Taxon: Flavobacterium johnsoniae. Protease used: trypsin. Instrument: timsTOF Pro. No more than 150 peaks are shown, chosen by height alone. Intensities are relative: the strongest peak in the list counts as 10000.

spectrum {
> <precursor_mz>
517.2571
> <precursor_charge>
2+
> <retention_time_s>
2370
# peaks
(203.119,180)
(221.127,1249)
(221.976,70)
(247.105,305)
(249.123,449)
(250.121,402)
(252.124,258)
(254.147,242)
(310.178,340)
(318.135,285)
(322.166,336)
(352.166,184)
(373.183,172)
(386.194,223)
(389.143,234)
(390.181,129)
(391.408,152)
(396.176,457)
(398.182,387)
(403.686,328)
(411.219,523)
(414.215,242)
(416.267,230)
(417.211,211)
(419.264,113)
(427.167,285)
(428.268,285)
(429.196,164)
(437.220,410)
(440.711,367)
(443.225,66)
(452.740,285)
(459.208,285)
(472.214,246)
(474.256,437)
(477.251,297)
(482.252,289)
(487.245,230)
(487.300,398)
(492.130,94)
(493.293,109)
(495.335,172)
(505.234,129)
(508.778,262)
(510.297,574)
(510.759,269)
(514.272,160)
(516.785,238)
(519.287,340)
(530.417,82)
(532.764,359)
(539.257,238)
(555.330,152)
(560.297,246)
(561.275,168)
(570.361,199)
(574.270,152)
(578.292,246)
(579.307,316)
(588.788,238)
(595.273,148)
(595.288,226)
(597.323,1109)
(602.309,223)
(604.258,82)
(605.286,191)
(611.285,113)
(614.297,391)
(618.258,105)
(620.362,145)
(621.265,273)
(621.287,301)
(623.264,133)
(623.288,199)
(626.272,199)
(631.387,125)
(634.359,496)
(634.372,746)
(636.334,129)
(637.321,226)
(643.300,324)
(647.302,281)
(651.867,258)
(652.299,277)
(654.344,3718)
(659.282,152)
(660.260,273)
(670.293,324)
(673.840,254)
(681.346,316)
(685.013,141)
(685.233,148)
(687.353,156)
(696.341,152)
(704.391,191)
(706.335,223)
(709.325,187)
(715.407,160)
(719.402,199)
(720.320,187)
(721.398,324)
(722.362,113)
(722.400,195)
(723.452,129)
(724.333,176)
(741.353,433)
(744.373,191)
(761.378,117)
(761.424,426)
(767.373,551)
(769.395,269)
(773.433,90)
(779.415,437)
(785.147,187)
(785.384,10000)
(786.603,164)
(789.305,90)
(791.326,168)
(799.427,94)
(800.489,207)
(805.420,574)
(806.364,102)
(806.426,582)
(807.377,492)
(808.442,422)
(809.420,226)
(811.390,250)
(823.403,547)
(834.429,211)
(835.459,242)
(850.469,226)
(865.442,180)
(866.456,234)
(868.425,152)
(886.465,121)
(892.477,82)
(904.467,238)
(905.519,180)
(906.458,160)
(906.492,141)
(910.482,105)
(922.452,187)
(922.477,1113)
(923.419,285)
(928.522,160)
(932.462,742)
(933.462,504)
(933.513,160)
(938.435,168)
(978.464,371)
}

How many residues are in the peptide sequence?
Peptide length = 9 residues.

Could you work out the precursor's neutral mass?
M = (m/z − 1.00728) × 2 = 1032.500 Da.

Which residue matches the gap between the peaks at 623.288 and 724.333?
The residue mass of threonine (T) is 101.048, which matches the gap of 101.045.

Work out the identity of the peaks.
221.13	a2
249.12	b2
310.18	y2
352.17	a3
411.22	y3
510.30	y4
579.31	y5-H2O
595.29	a6
597.32	y5
605.29	b6-H2O
623.29	b6
636.33	y6-H2O
637.32	y6-NH3
654.34	y6
696.34	a7
706.34	b7-H2O
724.33	b7
767.37	y7-H2O
785.38	y7
932.46	y8
933.46	y8 13C

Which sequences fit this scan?
TFMGSVTYK
How sure: 99%

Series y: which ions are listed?
y2, y3, y4, y5, y6, y7 and y8.

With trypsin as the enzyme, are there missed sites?
It has none.

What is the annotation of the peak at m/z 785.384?
At m/z 785.384: y7, corresponding to the last 7 residues (MGSVTYK), charge 1+.

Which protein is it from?
Iron complex outermembrane recepter protein (SAMN05444388_11291, A0A1M5TY00), residues 786 to 794.